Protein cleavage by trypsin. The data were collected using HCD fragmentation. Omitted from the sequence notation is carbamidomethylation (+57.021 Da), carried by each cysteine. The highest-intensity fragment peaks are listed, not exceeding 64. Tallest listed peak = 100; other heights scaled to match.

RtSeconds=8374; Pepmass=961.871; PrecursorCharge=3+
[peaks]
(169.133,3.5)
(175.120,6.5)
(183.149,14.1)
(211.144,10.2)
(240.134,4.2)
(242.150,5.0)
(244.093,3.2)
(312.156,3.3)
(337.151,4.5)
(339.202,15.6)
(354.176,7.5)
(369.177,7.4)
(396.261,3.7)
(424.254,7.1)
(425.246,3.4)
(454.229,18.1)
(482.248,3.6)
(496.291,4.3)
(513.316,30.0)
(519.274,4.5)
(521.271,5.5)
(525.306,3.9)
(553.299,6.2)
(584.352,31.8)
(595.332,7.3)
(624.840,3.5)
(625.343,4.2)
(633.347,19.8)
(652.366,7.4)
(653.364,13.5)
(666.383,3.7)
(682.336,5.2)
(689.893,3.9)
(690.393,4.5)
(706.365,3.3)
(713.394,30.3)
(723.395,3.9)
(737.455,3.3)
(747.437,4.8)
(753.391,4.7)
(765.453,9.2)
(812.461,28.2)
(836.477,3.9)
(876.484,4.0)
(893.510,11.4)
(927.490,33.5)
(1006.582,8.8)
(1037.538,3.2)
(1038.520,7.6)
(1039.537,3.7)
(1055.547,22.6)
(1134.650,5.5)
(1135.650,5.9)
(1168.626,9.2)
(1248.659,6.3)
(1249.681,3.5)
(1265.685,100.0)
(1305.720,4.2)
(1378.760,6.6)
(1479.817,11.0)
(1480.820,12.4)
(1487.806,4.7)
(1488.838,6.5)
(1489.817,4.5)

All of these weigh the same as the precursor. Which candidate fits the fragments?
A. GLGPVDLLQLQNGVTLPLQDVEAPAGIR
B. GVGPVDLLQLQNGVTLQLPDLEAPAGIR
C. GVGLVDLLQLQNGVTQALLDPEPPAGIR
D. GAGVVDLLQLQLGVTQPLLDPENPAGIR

Candidate A, GLGPVDLLQLQNGVTLPLQDVEAPAGIR. Matched ions (b and y): 20 for A, 4 for B, 4 for C and 2 for D.

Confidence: 0.99
Explained peaks: 175.120 = y1 | 183.149 = internal LP-CO | 211.144 = internal LP | 240.134 = internal APA | 242.150 = internal LQ | 244.093 = internal QD | 312.156 = internal PVD | 339.202 = internal PLQ | 369.177 = internal GPVD | 396.261 = a5 | 424.254 = b5 | 454.229 = internal PLQD | 496.291 = y5-NH3 | 513.316 = y5 | 519.274 = y10-H2O(2+) | 521.271 = b6-H2O | 553.299 = internal PLQDV | 584.352 = y6 | 624.840 = y12-NH3(2+) | 625.343 = y12-NH3(2+)+i | 633.347 = y12(2+) | 652.366 = b7 | 666.383 = internal PVDLLQ | 682.336 = internal PLQDVE | 689.893 = y13(2+) | 690.393 = y13(2+)+i | 713.394 = y7 | 737.455 = a8 | 747.437 = b8-H2O | 765.453 = b8 | 812.461 = y8 | 876.484 = b9-NH3 | 893.510 = b9 | 927.490 = y9 | 1006.582 = b10 | 1037.538 = y10-H2O | 1038.520 = y10-NH3 | 1055.547 = y10 | 1134.650 = b11 | 1135.650 = b11+i | 1168.626 = y11 | 1248.659 = y12-NH3 | 1265.685 = y12 | 1305.720 = b13 | 1378.760 = y13 | 1479.817 = y14 | 1480.820 = y14+i | 1487.806 = b15-H2O